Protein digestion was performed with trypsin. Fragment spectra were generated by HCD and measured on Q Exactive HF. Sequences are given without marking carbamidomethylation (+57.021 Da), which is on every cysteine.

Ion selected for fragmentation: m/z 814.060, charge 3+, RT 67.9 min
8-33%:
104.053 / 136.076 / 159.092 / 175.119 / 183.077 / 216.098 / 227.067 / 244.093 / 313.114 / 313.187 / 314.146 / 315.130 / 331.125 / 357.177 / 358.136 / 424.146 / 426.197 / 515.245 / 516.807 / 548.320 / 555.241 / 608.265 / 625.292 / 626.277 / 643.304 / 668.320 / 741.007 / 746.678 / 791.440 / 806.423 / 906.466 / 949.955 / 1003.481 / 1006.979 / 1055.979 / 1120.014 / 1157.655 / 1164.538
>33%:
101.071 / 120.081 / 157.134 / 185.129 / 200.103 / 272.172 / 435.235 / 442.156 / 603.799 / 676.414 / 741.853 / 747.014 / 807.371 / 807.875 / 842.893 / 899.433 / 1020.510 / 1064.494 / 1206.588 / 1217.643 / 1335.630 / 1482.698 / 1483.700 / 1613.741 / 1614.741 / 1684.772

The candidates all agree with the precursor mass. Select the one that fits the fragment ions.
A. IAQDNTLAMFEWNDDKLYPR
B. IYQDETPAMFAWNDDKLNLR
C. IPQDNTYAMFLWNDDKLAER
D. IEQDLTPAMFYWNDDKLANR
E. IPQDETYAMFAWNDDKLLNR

A, which is IAQDNTLAMFEWNDDKLYPR.

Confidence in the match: near certain, 99%
Labelled peaks: 101.071 -> imm(Q) | 104.053 -> imm(M) | 120.081 -> imm(F) | 136.076 -> imm(Y) | 157.134 -> a2 | 159.092 -> imm(W) | 175.119 -> y1 | 185.129 -> b2 | 200.103 -> int. AQ | 216.098 -> int. NT | 244.093 -> int. QD | 272.172 -> y2 | 313.114 -> int. DNT-18 | 313.187 -> b3 | 315.130 -> int. AQD | 331.125 -> int. DNT | 358.136 -> int. QDN | 435.235 -> y3 | 548.320 -> y4 | 603.799 -> y9(2+) | 625.292 -> b6-18 | 626.277 -> b6-17 | 643.304 -> b6 | 668.320 -> y10(2+) | 676.414 -> y5 | 741.853 -> y11(2+) | 791.440 -> y6 | 807.371 -> y12(2+) | 807.875 -> y12(2+) isotope | 842.893 -> y13(2+) | 899.433 -> y14(2+) | 906.466 -> y7 | 949.955 -> y15(2+) | 1006.979 -> y16(2+) | 1020.510 -> y8 | 1055.979 -> y17-17(2+) | 1064.494 -> y17(2+) | 1120.014 -> y18-17(2+) | 1206.588 -> y9 | 1335.630 -> y10 | 1482.698 -> y11 | 1483.700 -> y11 isotope | 1613.741 -> y12 | 1614.741 -> y12 isotope | 1684.772 -> y13